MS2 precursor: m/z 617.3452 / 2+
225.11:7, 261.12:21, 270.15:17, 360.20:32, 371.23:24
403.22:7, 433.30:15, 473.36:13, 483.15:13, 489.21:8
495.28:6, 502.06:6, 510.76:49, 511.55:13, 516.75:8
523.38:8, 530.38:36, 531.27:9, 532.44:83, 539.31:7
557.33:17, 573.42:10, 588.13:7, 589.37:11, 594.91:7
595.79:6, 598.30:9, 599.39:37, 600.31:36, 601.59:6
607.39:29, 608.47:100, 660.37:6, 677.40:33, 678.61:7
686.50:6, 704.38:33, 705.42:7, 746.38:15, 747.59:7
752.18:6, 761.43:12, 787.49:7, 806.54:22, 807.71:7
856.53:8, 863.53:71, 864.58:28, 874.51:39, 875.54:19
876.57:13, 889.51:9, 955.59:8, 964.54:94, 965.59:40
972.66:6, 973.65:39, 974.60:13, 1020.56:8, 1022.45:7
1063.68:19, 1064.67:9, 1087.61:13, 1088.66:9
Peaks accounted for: 261.12 (y2+); 360.20 (y3+); 473.36 (y4+); 530.38 (y5+); 677.40 (y6+); 806.54 (y7+); 863.53 (y8+); 964.54 (y9+); 1063.68 (y10+); 532.44 (y10++); 270.15 (b3+); 371.23 (b4+); 557.33 (b6+); 704.38 (b7+); 761.43 (b8+); 874.51 (b9+); 973.65 (b10+); 1087.61 (b11+); 660.37 (y6-NH3+); 523.38 (y10-H2O++); 539.31 (b6-H2O+); 686.50 (b7-H2O+); 856.53 (b9-H2O+); 955.59 (b10-H2O+); 608.47 (precursor-H2O++); 531.27 (y5+ isotope); 705.42 (b7+ isotope); 807.71 (y7+ isotope); 864.58 (y8+ isotope); 875.54 (b9+ isotope); 965.59 (y9+ isotope); 974.60 (b10+ isotope); 1064.67 (y10+ isotope); 1088.66 (b11+ isotope)
Hits:
* GIVTGEFGIVNK, probability 99%
Formula: C56H92N14O17 | Monoisotopic mass: 1232.6765 Da | Precursor error: -0.5 ppm | Cleavages seen: 10 of 11 | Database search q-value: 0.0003 | Protein match: Taurine transport system substrate-binding protein (HNR31_002852, A0A7V9Z8K8) | Protein's organism: Thermaerobacillus caldiproteolyticus | Residues whose order the peaks leave open: G1-I2

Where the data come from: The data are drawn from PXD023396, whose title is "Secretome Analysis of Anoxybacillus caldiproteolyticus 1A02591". Species sampled: Thermaerobacillus caldiproteolyticus. Conditions of this sample: strain: 1A02591; material: culture supernatant (secretome); medium: casein medium (0.3% casein, 0.2% yeast extract, artificial seawater, pH 7.5); time: 12 h growth at 55°C; extract: TCA/acetone precipitated proteins, trypsin digest; genome: JAEILW000000000. The digesting enzyme was trypsin. How were the spectra acquired? On LTQ Orbitrap Elite, using CID. Fragment m/z values are accurate only to about 0.5.